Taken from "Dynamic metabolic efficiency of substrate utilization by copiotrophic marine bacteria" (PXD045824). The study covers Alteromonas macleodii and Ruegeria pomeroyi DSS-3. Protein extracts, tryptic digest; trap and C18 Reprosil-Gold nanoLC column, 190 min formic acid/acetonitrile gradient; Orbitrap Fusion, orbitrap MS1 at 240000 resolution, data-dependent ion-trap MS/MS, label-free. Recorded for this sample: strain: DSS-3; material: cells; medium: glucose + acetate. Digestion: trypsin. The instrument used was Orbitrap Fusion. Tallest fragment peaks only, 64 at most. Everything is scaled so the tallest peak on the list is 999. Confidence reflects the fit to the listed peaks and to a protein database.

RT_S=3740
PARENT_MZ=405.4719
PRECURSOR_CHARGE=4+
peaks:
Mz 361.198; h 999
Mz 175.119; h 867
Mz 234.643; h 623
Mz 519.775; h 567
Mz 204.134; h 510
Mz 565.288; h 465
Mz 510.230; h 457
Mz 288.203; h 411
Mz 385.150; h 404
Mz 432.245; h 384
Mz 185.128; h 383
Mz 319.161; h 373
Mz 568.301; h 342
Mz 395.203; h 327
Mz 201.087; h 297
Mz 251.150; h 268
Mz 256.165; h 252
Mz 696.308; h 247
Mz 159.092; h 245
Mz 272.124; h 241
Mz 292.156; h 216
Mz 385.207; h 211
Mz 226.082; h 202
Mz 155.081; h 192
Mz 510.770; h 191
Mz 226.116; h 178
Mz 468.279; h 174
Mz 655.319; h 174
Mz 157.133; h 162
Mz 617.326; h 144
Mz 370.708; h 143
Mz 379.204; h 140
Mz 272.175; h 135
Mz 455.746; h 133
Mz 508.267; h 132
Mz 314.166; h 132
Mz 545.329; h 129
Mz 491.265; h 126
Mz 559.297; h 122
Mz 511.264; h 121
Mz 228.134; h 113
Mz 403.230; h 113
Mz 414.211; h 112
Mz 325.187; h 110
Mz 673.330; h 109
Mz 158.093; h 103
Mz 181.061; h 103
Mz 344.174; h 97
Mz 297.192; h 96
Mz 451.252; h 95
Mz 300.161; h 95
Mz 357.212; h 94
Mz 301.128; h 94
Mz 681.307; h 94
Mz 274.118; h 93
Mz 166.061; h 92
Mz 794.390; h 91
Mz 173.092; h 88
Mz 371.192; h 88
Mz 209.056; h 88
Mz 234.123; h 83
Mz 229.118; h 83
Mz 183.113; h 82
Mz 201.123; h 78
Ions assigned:
ion	m/z
y(1) +R	175.119
y(3) +HR	468.279
y(3)++	234.643
y(4)++ +D	292.156
y(7)++ +VLD	455.746
y(8)++ +A	491.265
y(9)++ +G	519.775
y(10)++ +P	568.301
y(10)+++	379.204
b(2) +LA	185.128
b(3) +A	256.165
b(4) +E	385.207
y(1)-NH3	158.093
y(3)-NH3	451.252
y(5)-NH3	681.307
y(6)-NH3	794.390
y(9)-H2O++	510.770
y(9)-NH3++	511.264
y(10)-H2O++	559.297
a(2)	157.133
a(4)	357.212
PGA internal	226.116
GAV internal	228.134
AAE internal	272.124
VPGA internal	325.187
AAEV internal	371.192
Interpretation: LAAEVPGAVLDDHRR [99%]
PTMs: none; Explained intensity: 41%; Bond coverage: 10 of 14; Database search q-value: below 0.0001; Protein match: Cell division permease protein FtsX, putative (SPO0338, Q5LXD3); Residues: 146-160; Species: Ruegeria pomeroyi; Measured neutral mass: 1617.858 Da